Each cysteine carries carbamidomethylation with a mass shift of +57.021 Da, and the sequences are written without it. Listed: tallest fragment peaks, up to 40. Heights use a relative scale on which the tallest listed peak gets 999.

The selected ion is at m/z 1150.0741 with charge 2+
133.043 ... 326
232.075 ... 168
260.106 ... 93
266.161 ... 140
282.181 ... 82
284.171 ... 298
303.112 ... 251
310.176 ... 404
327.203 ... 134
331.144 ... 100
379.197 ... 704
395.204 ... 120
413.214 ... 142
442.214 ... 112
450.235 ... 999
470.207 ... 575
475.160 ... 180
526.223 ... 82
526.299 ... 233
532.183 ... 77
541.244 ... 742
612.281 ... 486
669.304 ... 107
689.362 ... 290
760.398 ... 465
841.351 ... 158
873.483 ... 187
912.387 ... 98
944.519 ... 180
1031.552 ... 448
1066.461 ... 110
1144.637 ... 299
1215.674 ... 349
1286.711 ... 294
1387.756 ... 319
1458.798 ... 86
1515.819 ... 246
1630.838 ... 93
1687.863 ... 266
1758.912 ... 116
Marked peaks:
  133.043 immonium C(cam)
  232.075 int. CA
  260.106 int. VC
  266.161 y2-H2O
  282.181 a3
  284.171 y2
  303.112 int. CAA
  310.176 b3
  331.144 int. VCA
  395.204 y3-H2O
  413.214 y3
  442.214 a4
  470.207 b4
  526.299 y4
  541.244 b5
  612.281 b6
  669.304 b7
  689.362 y5
  760.398 y6
  841.351 b9
  873.483 y7
  912.387 b10
  944.519 y8
  1031.552 y9
  1066.461 b12-H2O
  1144.637 y10
  1215.674 y11
  1286.711 y12
  1387.756 y13
  1458.798 y14
  1515.819 y15
  1630.838 y16
  1687.863 y17
  1758.912 y18
Peptide: [-17.0265]-QVVCAAGDGATAALSAIAYLEHK
How sure: very high, 99%
Elemental formula: C100H159N27O33S; Theoretical neutral mass: 2298.1314 Da; Error: +1.0 ppm; Matched intensity: 79%; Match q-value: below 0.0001; From protein: Thioredoxin reductase (trxB_1, A0AAI8MK11); Protein positions: 289-311; Order not fixed by the main ion series: Q1-V3, H22-K23

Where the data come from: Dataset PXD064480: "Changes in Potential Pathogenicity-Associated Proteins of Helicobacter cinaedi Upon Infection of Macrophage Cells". Species: Helicobacter cinaedi CCUG 18818 = ATCC BAA-847. The sample: strain: ATCC BAA-847. Proteolytic enzyme: trypsin. Run on Q Exactive HF.